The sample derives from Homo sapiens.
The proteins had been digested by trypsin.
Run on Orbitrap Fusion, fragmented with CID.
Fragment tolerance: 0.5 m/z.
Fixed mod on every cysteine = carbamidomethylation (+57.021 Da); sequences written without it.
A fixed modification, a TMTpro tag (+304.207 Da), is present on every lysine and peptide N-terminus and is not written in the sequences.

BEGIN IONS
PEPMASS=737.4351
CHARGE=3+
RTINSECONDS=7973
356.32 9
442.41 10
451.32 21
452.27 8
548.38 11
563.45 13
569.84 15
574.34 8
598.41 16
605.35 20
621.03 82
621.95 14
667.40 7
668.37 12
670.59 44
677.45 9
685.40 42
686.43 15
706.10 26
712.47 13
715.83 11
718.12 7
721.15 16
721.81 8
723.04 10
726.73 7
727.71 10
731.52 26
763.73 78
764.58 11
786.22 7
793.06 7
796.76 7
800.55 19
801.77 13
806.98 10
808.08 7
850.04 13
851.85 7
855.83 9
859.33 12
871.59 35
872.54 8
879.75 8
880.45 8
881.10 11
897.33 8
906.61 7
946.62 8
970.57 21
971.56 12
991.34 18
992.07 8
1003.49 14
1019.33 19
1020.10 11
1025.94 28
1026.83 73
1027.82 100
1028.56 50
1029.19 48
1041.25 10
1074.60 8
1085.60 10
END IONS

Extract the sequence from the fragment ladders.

Converting the precursor at m/z 737.4351 (3+) to neutral mass gives 2209.283 Da.

y-ion series, C-terminus onward, starting at 19.018 (water plus a proton):
y1 451.32: +432.30 = K(+304.21)
y2 598.41: +147.09 = F
y3 685.40: +86.99 = S
y4 800.55: +115.15 = D
y5 871.59: +71.04 = A
y6 970.57: +98.98 = V
y7 1085.60: +115.03 = D
MH+ minus the last y ion: 1124.69 = a gap, left open

The steps fix <gap 1124.69>DVADSFK, where a mass stands for residues that they leave open.

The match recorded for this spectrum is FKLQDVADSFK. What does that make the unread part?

1124.69 = (tmtpro)-FK(tmtpro)LQ (calculated 1124.720)
The whole peptide comes to 2209.293 Da, against 2209.283 measured.

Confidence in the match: firm
Fragment matches: y1 451.32 | y2 598.41 | y3 685.40 | y4 800.55 | y5 871.59 | y6 970.57 | y7 1085.60 | b4²⁺ 563.45 | b5²⁺ 621.03 | b6²⁺ 670.59 | b7²⁺ 706.10 | b8²⁺ 763.73 | b9²⁺ 806.98 | y3-H2O 667.40 | y3-NH3 668.37 | prec-H2O³⁺ 731.52 | y3 13C 686.43 | y5 13C 872.54 | y6 13C 971.56